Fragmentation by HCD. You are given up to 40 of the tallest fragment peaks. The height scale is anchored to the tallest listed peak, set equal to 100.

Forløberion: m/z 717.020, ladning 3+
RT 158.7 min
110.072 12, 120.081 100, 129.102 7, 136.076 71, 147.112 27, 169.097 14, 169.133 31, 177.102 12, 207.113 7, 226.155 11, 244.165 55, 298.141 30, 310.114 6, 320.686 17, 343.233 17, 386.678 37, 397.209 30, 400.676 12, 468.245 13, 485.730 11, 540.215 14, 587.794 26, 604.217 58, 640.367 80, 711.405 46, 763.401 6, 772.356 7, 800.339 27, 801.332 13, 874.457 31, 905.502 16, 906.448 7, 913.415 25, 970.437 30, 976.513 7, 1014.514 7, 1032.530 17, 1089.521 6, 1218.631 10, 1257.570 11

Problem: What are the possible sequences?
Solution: DGHFM(+15.99)PVLGFGTYAPAEVPK [99%]

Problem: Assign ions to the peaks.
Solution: imm(H) (110.072); imm(F) (120.081); y1-H2O (129.102); imm(Y) (136.076); y1 (147.112); internal-AP (169.097); y2-H2O (226.155); y2 (244.165); internal-PAE (298.141); b3 (310.114); y6^2 (320.686); y3 (343.233); internal-PAEV (397.209); b7^2 (400.676); b9^2 (485.730); b5-CH4SO (540.215); b5 (604.217); y6 (640.367); y7 (711.405); b7 (800.339); y8 (874.457); b9-CH4SO (906.448); b8 (913.415); b9 (970.437); y10-H2O (1014.514); y10 (1032.530); y12-H2O (1218.631); b12-H2O (1257.570)

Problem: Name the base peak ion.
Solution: The ion at m/z 120.081 is imm(F), corresponding to the immonium ion of phenylalanine.

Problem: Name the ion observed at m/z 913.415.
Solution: Identity of m/z 913.415: b8 - the first 8 residues (DGHFMPVL), charge 1+.